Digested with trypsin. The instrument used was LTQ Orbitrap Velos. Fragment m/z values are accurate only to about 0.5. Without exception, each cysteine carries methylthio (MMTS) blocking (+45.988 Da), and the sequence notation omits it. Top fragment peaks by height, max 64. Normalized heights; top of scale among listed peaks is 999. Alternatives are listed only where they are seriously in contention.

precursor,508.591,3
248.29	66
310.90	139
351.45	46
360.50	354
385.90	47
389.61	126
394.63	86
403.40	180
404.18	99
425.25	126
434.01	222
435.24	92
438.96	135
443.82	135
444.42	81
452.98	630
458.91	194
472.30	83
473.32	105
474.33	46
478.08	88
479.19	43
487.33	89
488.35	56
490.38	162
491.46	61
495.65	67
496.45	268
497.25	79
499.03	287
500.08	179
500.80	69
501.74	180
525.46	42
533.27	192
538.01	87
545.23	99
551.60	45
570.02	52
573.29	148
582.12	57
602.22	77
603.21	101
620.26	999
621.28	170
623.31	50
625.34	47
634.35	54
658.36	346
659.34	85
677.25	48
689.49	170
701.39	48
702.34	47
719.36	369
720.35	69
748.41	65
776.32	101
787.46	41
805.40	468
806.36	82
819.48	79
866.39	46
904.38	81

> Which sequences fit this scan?
  KTEGELFVSEEQK, probability 0.99

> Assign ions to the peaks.
| m/z | ion |
|---|---|
| 360.50 | y6^2 |
| 403.40 | b7^2 |
| 404.18 | y3 |
| 434.01 | y7^2 |
| 443.82 | b8-18^2 |
| 452.98 | b8^2 |
| 487.33 | b9-18^2 |
| 490.38 | y8^2 |
| 496.45 | b9^2 |
| 533.27 | y4 |
| 545.23 | b5 |
| 602.22 | y5-18 |
| 620.26 | y5 |
| 621.28 | y5 iso1 |
| 625.34 | b11^2 |
| 658.36 | b6 |
| 659.34 | b6 iso1 |
| 689.49 | b12^2 or y12-18^2 |
| 701.39 | y6-18 |
| 719.36 | y6 |
| 720.35 | y6 iso1 |
| 787.46 | b7-18 |
| 805.40 | b7 |
| 806.36 | b7 iso1 |
| 866.39 | y7 |
| 904.38 | b8 |

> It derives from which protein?
Large ribosomal subunit protein eL6 (BEMITA_LOCUS3830, A0A9P0A5A7), residues 339 to 351.

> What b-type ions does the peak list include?
b5, b6, b7, b8, b9 and b11.

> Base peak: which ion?
At m/z 620.26: y5, corresponding to the last 5 residues (SEEQK), charge 1+.

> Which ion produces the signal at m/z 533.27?
The signal at m/z 533.27 corresponds to y4, namely the last 4 residues (EEQK), charge 1+.